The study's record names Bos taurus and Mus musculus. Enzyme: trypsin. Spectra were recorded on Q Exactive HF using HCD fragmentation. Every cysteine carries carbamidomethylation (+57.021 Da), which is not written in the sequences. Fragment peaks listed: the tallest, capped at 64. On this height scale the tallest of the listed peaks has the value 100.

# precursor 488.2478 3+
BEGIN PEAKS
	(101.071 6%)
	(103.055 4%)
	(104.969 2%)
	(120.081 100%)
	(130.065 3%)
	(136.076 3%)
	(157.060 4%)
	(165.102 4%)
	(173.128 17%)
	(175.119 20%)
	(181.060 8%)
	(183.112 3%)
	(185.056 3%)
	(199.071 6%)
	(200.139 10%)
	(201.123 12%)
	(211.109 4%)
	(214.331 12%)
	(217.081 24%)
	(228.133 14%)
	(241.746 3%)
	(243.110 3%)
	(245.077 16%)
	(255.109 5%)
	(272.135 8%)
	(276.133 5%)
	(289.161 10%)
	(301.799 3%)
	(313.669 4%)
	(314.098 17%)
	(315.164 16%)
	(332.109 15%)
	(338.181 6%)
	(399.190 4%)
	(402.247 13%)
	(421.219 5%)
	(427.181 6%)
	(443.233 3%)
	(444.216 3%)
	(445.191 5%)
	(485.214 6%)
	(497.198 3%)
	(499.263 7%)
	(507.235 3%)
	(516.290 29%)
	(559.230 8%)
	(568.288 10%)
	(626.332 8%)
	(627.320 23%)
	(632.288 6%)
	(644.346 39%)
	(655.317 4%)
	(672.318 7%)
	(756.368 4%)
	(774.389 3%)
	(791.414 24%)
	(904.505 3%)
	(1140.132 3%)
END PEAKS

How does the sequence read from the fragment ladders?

Precursor (3+) at m/z 488.2478: neutral mass 1461.722 Da.

For the y series, read from the C-terminus and start from water plus a proton (19.018):
y1 175.119: +156.101 = R
y2 289.161: +114.042 = N
y3 402.247: +113.086 = L/I
y4 516.290: +114.043 = N
y5 644.346: +128.056 = Q
y6 791.414: +147.068 = F
y7 904.505: +113.091 = L/I
Remainder from the last y ion to MH+: 558.22 = an unresolved gap

For the b series, read from the N-terminus and start from a proton (1.007):
b2 245.077: +244.070 = possibly D + E, or M(+15.99) + P
b3 332.109: +87.032 = S
b4 445.191: +113.082 = L/I
b5 559.230: +114.039 = N
b6 672.318: +113.088 = L/I

These steps get as far as (244.070 Da)SLNLFQNLNR, leaving the gaps open. Any L could be I.

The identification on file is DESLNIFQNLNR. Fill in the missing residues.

DE weighs 244.070, for the gap of 244.070.
Whole peptide: calculated 1461.721 Da, measured 1461.722.

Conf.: almost certain
Ions assigned: {"imm. Q": 101.071, "imm. F": 120.081, "internal-SL-28": 173.128, "y1": 175.119, "internal-SL-18": 183.112, "internal-LN-28": 200.139, "internal-SL": 201.123, "a2": 217.081, "internal-LN": 228.133, "internal-QN": 243.110, "b2": 245.077, "y2-17": 272.135, "internal-FQ": 276.133, "y2": 289.161, "b3-18": 314.098, "internal-SLN": 315.164, "b3": 332.109, "y3": 402.247, "b4-18": 427.181, "b4": 445.191, "y4-17": 499.263, "y4": 516.290, "b5": 559.230, "y5-17": 627.320, "y5": 644.346, "b6": 672.318, "y6-17": 774.389, "y6": 791.414, "y7": 904.505}